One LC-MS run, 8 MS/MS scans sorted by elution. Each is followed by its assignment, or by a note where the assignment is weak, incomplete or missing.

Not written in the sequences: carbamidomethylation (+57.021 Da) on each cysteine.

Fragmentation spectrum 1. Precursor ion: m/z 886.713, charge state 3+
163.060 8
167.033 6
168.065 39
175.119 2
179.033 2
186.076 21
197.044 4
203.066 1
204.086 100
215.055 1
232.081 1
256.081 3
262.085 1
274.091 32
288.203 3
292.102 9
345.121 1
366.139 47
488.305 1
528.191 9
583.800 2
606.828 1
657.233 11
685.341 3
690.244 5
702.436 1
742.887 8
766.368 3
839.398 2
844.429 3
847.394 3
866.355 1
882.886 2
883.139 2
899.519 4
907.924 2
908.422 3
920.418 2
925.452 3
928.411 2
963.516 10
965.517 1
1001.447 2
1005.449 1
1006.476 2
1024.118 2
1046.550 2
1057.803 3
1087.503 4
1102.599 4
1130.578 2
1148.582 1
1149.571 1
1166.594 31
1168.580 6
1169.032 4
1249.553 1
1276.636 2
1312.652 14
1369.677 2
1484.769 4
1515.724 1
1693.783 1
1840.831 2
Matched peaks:
m/z 488.31: y_4
m/z 702.44: y_6
m/z 262.09: b_2
m/z 345.12: b_3-H2O
m/z 168.07: HexNAc-2H2O
m/z 186.08: HexNAc-H2O
m/z 204.09: HexNAc
m/z 274.09: NeuAc-H2O
m/z 292.10: NeuAc
m/z 366.14: HexHexNAc
m/z 528.19: Hex2HexNAc
m/z 583.80: Y1(2+)
m/z 657.23: HexHexNAcNeuAc
m/z 685.34: Y2(2+)
m/z 766.37: Y3(2+)
m/z 847.39: Y4(2+)
m/z 928.41: Y5(2+)
m/z 963.52: Y0
m/z 1166.59: Y1
m/z 1312.65: Y1+Fuc
m/z 1369.68: Y2
m/z 1515.72: Y2+Fuc
m/z 1693.78: Y4
Top candidate: N[+1694.6027]M[+15.9949]TLLVEK (prob. 90%)
Neutral mass: 2657.117 Da

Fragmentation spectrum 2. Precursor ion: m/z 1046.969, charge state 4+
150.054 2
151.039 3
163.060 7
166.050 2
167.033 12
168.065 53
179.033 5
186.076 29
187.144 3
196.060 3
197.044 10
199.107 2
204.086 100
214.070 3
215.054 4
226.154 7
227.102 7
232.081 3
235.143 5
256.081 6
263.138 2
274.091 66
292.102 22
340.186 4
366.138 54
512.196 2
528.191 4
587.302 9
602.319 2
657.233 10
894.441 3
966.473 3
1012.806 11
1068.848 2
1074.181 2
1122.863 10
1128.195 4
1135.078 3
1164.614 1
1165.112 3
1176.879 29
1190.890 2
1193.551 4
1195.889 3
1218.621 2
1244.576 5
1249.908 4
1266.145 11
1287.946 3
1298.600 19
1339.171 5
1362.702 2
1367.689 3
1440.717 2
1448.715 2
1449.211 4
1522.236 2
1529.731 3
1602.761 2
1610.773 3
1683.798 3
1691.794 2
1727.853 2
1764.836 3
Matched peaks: none made
Top candidate: no reliable match
Neutral mass: 4183.847 Da

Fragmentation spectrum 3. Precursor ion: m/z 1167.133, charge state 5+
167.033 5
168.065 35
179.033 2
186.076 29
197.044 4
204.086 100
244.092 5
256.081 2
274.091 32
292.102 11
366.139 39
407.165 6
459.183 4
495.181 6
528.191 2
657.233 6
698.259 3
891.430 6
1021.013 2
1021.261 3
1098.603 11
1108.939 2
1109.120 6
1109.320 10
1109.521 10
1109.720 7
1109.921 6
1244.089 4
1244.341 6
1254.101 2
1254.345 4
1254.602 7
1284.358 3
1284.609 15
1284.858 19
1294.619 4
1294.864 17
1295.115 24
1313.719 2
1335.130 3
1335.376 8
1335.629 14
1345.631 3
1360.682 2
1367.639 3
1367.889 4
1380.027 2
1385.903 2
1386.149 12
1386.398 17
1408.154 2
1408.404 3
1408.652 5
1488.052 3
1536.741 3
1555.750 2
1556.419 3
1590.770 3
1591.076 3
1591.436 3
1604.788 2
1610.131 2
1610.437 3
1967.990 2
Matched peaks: none made
Top candidate: no reliable match
Neutral mass: 5830.629 Da

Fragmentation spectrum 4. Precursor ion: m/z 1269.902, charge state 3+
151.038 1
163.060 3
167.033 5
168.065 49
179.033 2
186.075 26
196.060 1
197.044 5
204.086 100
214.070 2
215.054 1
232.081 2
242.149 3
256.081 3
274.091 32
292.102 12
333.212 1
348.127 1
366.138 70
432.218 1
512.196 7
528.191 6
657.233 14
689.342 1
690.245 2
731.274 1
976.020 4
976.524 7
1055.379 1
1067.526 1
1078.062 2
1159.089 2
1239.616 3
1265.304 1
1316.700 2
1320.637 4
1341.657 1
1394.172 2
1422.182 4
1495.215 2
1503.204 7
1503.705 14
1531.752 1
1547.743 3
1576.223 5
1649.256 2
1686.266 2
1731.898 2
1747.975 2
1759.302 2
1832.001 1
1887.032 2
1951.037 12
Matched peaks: none made
Top candidate: unassigned
Neutral mass: 3806.684 Da

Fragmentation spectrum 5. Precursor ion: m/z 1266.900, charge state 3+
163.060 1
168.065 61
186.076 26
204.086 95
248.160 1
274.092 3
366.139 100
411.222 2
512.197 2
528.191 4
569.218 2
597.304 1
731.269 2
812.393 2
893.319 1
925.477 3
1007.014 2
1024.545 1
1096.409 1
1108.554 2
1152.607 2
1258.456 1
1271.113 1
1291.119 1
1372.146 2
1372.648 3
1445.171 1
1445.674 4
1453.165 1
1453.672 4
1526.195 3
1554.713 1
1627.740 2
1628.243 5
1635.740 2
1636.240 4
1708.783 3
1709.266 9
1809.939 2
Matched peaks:
m/z 248.16: y_2
m/z 411.22: y_3
m/z 597.30: y_4
m/z 812.39: y_6
m/z 925.48: y_7
m/z 1024.55: y_8
m/z 1152.61: y_9
m/z 168.07: HexNAc-2H2O
m/z 186.08: HexNAc-H2O
m/z 204.09: HexNAc
m/z 366.14: HexHexNAc
m/z 528.19: Hex2HexNAc
m/z 1007.01: Y1(2+)
m/z 1108.55: Y2(2+)
m/z 1809.94: Y0
Top candidate: LNDTTLQVLNTWYTK plus an N-glycan near 1988 Da; its composition is open, taking the precursor as the M+1 isotope peak (prob. 90%)
Neutral mass: 3797.678 Da

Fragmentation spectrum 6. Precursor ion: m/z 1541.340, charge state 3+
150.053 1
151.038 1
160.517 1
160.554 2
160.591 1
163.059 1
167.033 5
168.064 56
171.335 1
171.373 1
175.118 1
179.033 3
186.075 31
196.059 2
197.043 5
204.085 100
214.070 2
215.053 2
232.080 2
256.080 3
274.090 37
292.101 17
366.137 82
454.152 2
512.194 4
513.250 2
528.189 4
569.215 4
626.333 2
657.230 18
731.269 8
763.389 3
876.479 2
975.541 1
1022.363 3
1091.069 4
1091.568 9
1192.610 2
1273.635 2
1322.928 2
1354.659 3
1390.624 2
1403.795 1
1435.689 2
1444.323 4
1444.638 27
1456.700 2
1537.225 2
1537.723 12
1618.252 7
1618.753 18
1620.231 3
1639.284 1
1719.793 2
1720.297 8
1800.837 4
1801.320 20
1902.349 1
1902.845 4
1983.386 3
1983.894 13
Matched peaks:
m/z 175.12: y_1
m/z 513.25: y_4
m/z 626.33: y_5
m/z 763.39: y_6
m/z 876.48: y_7
m/z 975.54: y_8
m/z 168.06: HexNAc-2H2O
m/z 186.08: HexNAc-H2O
m/z 204.09: HexNAc
m/z 274.09: NeuAc-H2O
m/z 292.10: NeuAc
m/z 366.14: HexHexNAc
m/z 512.19: HexHexNAcFuc
m/z 528.19: Hex2HexNAc
m/z 657.23: HexHexNAcNeuAc
m/z 1091.07: Y1(2+)
m/z 1192.61: Y2(2+)
m/z 1273.64: Y3(2+)
m/z 1354.66: Y4(2+)
m/z 1435.69: Y5(2+)
m/z 1091.57: Y1(2+) M+1
Top candidate: NSFN[+2641.9258]ISNLLVLHLSHNR picked at isotope +2 (prob. 90%)
Neutral mass: 4620.998 Da (M+2 peak)

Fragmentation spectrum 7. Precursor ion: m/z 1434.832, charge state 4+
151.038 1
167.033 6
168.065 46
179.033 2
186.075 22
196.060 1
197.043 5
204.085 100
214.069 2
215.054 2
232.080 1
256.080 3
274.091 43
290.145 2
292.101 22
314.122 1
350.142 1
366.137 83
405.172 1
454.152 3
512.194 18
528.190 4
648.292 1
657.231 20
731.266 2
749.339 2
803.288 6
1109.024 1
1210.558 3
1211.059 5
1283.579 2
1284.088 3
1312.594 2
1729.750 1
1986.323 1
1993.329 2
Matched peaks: none made
Top candidate: no peptide assigned
Neutral mass: 5735.299 Da

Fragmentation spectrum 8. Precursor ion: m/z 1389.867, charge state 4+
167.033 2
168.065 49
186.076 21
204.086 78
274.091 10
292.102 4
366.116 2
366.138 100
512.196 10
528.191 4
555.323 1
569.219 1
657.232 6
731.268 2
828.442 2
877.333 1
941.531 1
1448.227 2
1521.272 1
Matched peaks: none made
Top candidate: no confident match
Neutral mass: 5555.439 Da

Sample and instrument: Peptides were generated by digestion with trypsin. The method of fragmentation was HCD.